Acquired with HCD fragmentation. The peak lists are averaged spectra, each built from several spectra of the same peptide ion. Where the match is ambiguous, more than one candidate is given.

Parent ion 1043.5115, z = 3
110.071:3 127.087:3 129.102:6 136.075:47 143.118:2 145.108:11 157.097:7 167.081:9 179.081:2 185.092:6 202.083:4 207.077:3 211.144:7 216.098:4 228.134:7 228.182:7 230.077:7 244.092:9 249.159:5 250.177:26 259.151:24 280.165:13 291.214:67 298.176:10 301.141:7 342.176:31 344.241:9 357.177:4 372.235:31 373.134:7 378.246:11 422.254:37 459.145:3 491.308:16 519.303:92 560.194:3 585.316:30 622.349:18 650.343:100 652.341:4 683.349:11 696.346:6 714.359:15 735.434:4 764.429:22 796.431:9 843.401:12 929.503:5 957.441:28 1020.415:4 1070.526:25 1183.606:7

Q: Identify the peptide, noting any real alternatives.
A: (itraq4)-NIFMLPSLYTNDNDYIINEEYMK(itraq4)
Estimated confidence: 99%

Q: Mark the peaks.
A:
136.075  imm. Y
145.108  whole tag
157.097  internal PS-28
167.081  internal PS-18
185.092  internal PS
202.083  internal ND-28
211.144  internal LP
216.098  internal TN
228.134  internal IN
230.077  internal ND
244.092  internal NE
259.151  b1
280.165  internal LPS-18
291.214  y1
298.176  internal LPS
344.241  a2
357.177  internal INE
372.235  b2
373.134  internal NEE
422.254  y2
459.145  internal NDND
491.308  a3
519.303  b3
585.316  y3
622.349  a4
650.343  b4
696.346  y4-18
714.359  y4
843.401  y5
929.503  b7-18
957.441  y6
1070.526  y7
1183.606  y8

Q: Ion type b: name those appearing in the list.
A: b1, b2, b3 and b4.

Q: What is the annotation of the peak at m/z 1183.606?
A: You are looking at y8 at m/z 1183.606, which corresponds to the last 8 residues (IINEEYMK), charge 1+.

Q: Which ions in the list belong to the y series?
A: y1, y2, y3, y4, y5, y6, y7 and y8.